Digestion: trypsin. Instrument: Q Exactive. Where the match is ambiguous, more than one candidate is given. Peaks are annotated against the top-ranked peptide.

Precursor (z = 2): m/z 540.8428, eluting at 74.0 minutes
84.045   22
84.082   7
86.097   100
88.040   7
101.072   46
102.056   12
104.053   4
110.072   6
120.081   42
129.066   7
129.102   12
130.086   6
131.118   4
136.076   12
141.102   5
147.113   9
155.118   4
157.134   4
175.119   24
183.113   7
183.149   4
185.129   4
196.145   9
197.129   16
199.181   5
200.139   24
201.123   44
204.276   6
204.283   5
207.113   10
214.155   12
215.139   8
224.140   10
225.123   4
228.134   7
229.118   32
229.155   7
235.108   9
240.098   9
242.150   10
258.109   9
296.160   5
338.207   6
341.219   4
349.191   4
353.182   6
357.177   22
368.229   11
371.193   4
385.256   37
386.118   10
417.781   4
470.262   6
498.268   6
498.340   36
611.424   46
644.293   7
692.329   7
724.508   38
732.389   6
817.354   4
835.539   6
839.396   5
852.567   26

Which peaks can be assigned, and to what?
175.119 = y1 +R; 385.256 = y3 +PI; 498.340 = y4 +L; 611.424 = y5 +I; 724.508 = y6 +L; 852.567 = y7 +Q; 229.118 = b2 +VE; 357.177 = b3 +Q; 470.262 = b4 +L; 368.229 = y3-NH3; 835.539 = y7-NH3; 201.123 = a2; 214.155 = internal QL-CO; 240.098 = internal EQ-H2O; 242.150 = internal QL; 258.109 = internal EQ; 353.182 = internal EQL-H2O; 371.193 = internal EQL; 84.045 = imm. E-H2O; 86.097 = imm. L/I; 101.072 = imm. Q; 102.056 = imm. E

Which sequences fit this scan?
- VEQLILPIR (high, 99%)